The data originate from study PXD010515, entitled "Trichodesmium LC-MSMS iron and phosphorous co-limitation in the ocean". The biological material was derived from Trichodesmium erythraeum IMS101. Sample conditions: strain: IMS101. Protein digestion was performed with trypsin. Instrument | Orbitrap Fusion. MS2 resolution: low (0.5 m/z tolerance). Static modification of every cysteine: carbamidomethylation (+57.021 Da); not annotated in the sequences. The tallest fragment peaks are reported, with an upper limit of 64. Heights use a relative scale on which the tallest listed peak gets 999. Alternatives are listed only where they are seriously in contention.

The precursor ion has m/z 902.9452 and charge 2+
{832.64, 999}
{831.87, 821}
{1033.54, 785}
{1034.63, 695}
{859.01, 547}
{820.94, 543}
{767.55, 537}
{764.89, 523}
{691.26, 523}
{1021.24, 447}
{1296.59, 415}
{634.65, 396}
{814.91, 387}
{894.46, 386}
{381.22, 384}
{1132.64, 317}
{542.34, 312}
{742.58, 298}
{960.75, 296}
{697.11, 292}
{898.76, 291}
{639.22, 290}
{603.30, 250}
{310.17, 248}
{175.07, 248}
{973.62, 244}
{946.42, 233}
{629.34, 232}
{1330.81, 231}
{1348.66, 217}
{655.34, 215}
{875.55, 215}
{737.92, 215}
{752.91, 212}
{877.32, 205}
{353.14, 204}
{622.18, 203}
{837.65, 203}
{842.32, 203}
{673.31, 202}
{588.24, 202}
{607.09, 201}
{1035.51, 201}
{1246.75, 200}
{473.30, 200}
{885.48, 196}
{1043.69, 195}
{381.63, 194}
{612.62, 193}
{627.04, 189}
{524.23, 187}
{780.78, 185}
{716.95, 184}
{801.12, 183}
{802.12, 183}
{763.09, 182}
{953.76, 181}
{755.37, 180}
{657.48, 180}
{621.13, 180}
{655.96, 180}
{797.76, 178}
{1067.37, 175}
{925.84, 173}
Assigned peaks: 175.07 is y1 | 473.30 is y5 | 542.34 is b5-NH3 | 655.34 is b6-H2O or y7-H2O | 673.31 is b6 or y7 | 755.37 is b7-NH3 | 842.32 is b8-NH3 | 875.55 is y9 | 946.42 is y10 | 1033.54 is y11 | 1132.64 is y12 | 1246.75 is y13
Candidate sequences: {"QNTNTNVSASDVTVAGAR": "90%"}
Modified residues: none; Chemical formula: C71H121N25O30; Error: +2.6 ppm; Backbone bonds with an ion: 7 of 17; From protein: Uncharacterized protein (Tery_4120, Q10X96); Species: Trichodesmium erythraeum; Observed mass: 1803.876 Da; Residues whose order the peaks leave open: Q1-T5, S10-T13, V14-A17